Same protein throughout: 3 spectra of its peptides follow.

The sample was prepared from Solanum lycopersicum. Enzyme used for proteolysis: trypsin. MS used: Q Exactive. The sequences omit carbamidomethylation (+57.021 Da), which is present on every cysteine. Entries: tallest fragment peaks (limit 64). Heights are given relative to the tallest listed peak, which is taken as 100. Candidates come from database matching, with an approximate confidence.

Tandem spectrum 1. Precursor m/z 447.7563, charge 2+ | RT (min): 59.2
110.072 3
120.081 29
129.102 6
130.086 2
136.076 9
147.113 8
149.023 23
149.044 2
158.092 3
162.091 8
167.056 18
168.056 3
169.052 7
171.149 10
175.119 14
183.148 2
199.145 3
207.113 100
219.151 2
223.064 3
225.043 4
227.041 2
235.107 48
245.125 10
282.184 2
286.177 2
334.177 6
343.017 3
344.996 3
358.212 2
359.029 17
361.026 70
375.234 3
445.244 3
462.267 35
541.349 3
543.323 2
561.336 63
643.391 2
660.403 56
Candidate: SFVVSLSR, 0.99
Ion assignments: 120.081 = imm(F), 158.092 = y1-NH3, 171.149 = internal VV-CO, 175.119 = y1, 199.145 = internal VV, 207.113 = a2, 235.107 = b2, 245.125 = y2-NH3, 286.177 = internal VVS, 334.177 = b3, 358.212 = y3-NH3, 375.234 = y3, 445.244 = y4-NH3, 462.267 = y4, 543.323 = y5-H2O, 561.336 = y5, 660.403 = y6

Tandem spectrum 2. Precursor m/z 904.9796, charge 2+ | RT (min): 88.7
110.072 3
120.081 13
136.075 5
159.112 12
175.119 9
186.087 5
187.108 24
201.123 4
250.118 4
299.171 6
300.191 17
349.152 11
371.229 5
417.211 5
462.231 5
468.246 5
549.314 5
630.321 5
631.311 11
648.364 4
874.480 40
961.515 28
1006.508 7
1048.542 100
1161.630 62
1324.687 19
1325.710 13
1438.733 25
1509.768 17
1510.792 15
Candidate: SVIANYISSPEVNFLR, 0.99
Ion assignments: 120.081 = imm(F), 136.075 = imm(Y), 159.112 = a2, 175.119 = y1, 186.087 = internal AN, 187.108 = b2, 201.123 = internal IS, 299.171 = internal IAN, 300.191 = b3, 349.152 = internal ANY, 371.229 = b4, 468.246 = b5-NH3, 549.314 = y4, 630.321 = b6-H2O, 631.311 = b6-NH3, 874.480 = y7, 961.515 = y8, 1048.542 = y9, 1161.630 = y10, 1324.687 = y11, 1438.733 = y12, 1509.768 = y13

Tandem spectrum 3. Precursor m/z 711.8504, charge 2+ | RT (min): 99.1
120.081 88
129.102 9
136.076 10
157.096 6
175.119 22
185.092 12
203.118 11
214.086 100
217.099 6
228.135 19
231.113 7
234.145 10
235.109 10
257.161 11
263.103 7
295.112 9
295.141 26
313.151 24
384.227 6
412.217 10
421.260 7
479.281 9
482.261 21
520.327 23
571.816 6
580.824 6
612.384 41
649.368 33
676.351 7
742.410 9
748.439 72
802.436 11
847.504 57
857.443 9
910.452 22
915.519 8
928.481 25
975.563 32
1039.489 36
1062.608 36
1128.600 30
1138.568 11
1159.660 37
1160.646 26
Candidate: FM(ox)SLADFLTFSK, 0.99
Ion assignments: 120.081 = imm(F), 129.102 = y1-H2O, 231.113 = b2-CH4SO, 234.145 = y2, 295.112 = b2, 482.261 = y4, 742.410 = y6, 857.443 = y7, 928.481 = y8, 1128.600 = y10
Likely co-fragmented peptide: FDPSQVVEVFVR (2+), giving 175.119 = y1, 263.103 = b2, 421.260 = y3, 520.327 = y4, 649.368 = y5, 748.439 = y6, 847.504 = y7, 975.563 = y8

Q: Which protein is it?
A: glycerophosphodiester phosphodiesterase (LOC101262834, A0A3Q7HFP1).

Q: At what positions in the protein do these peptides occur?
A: SFVVSLSR (187-194), SVIANYISSPEVNFLR (195-210), FMSLADFLTFSK (472-483).

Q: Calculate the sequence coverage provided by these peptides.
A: 36 of 753 residues; coverage 5%.